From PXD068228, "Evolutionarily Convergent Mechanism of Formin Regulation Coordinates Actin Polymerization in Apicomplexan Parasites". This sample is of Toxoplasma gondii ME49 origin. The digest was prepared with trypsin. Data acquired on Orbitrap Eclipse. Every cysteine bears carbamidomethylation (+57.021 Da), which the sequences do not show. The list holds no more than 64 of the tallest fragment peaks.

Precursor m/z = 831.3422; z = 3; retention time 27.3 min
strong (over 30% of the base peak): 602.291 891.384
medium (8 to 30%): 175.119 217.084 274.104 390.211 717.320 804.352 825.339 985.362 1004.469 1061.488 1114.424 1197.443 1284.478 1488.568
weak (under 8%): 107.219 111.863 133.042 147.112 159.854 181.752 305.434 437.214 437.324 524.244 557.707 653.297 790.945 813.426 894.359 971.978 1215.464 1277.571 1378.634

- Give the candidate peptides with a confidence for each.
  LADHSEGDCETSEGLSSDPDSQR (secure, 99%)

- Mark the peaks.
  133.04 (C(cam) immonium); 175.12 (y1); 217.08 (internal SE); 274.10 (internal SEG); 390.21 (y3); 437.21 (b4); 524.24 (b5); 557.71 (b10++); 602.29 (y5); 653.30 (b6); 717.32 (y6); 804.35 (y7); 825.34 (b8); 891.38 (y8); 985.36 (b9); 1004.47 (y9); 1061.49 (y10); 1114.42 (b10); 1197.44 (b11-H2O); 1215.46 (b11); 1277.57 (y12); 1284.48 (b12-H2O); 1378.63 (y13); 1488.57 (b14)